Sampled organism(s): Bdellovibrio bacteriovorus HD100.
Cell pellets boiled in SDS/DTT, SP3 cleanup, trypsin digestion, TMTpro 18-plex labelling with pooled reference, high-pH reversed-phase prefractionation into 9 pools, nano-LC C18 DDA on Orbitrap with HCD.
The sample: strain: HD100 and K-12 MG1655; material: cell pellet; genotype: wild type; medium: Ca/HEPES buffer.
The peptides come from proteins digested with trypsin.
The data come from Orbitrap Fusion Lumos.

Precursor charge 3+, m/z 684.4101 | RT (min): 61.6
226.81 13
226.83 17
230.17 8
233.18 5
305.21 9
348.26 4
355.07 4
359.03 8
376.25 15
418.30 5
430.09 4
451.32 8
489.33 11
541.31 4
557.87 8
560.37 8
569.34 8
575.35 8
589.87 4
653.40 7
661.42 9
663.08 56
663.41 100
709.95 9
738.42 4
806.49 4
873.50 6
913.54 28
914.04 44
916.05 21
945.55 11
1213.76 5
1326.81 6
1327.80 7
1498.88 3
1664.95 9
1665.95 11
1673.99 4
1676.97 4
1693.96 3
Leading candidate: [TMTpro]-AIATPDK[TMTpro]LPM[Oxidation]TIR
Match probability: 99%
Other possibilities: -
Modifications: a TMTpro tag on the N-terminus, a TMTpro tag on K7 and oxidation on M10; Theoretical neutral mass: 2050.2106 Da; Explained intensity: 54%; Cleavages seen: 7 of 12; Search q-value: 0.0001; Protein: Transcription elongation factor GreA (greA, Q6ML22); Neutral mass: 2050.208 Da
Marked peaks:
663.41,precursor-CH4SO(3+) 13C
663.08,precursor-CH4SO(3+)
376.25,b1
489.33,b2
709.95,b8(2+)
661.42,b4
305.21,tag ion
569.34,y5-CH4SO
557.87,y7-CH4SO(2+)
560.37,b3
1327.80,y9-CH4SO 13C
653.40,b7(2+)
1326.81,y9-CH4SO
873.50,b6
589.87,y7(2+)
348.26,a1
1498.88,y11-CH4SO